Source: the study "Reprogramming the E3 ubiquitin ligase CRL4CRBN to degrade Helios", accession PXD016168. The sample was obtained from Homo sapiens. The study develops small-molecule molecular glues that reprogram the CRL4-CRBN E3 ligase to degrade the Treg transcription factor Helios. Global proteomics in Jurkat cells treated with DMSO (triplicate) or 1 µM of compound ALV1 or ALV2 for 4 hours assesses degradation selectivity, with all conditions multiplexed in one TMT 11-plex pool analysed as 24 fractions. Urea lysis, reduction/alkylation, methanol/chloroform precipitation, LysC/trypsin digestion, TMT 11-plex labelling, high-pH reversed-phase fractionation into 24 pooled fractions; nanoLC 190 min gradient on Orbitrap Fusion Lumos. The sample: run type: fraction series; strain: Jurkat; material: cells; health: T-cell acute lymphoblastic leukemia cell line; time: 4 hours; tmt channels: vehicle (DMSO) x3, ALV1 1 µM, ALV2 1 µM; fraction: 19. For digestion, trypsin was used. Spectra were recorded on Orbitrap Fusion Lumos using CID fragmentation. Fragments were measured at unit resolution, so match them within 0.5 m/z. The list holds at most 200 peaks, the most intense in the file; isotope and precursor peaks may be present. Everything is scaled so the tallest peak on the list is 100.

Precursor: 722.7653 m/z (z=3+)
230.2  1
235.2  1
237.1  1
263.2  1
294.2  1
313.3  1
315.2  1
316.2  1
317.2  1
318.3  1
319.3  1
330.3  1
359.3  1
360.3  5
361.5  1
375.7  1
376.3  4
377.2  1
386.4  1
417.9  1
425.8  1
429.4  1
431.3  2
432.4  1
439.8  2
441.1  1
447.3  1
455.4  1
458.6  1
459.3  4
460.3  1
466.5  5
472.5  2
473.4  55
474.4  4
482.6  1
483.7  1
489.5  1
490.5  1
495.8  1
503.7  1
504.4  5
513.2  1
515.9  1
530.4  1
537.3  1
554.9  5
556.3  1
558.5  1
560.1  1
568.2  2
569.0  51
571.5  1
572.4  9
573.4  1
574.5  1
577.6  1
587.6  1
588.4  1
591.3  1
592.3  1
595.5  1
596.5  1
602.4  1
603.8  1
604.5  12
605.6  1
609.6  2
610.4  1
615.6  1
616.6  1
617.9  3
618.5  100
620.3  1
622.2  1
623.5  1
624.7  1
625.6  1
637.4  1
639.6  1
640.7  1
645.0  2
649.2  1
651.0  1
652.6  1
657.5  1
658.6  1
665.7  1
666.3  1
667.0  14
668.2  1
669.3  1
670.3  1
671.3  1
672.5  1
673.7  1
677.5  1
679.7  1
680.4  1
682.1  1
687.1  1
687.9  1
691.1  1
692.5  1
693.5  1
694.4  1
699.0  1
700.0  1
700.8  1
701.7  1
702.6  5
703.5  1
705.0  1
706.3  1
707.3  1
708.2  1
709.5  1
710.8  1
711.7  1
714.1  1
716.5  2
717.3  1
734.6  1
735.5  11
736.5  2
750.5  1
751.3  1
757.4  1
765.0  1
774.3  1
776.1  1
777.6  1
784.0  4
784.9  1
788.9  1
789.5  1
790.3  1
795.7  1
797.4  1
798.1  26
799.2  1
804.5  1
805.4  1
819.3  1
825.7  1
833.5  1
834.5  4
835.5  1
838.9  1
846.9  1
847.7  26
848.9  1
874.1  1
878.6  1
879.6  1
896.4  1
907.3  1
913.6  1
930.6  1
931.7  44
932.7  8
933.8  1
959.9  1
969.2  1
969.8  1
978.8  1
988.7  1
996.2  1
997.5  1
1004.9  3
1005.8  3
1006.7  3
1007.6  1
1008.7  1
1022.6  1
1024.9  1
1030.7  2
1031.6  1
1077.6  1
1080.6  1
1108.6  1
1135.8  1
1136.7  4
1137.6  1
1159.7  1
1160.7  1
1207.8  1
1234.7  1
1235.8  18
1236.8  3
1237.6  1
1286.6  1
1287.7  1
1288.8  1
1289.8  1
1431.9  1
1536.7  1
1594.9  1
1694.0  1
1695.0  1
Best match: [+229.1629]-K[+229.1629]YQEEVPVYVPK[+229.1629]
Conf.: confident
Chemical formula: C94[13C]12H167N18[15N]3O26 | Precursor error: +1.7 ppm | Matched intensity: 78% | Protein: Centromere/kinetochore protein zw10 homolog (ZW10, O43264) | Position in protein: 708-719 | Organism: Homo sapiens
Peak identities: {"376.3": "y1", "377.2": "y1 iso1", "466.5": "y6²⁺", "473.4": "y2", "474.4": "y2 iso1", "504.4": "b4²⁺", "569.0": "b5²⁺", "572.4": "y3", "573.4": "y3 iso1", "618.5": "b6²⁺", "667.0": "b7²⁺", "716.5": "b8²⁺", "735.5": "y4", "736.5": "y4 iso1", "798.1": "b9²⁺", "834.5": "y5", "835.5": "y5 iso1", "847.7": "b10²⁺", "931.7": "y6", "932.7": "y6 iso1", "1030.7": "y7", "1031.6": "y7 iso1", "1136.7": "b5", "1137.6": "b5 iso1", "1235.8": "b6", "1236.8": "b6 iso1"}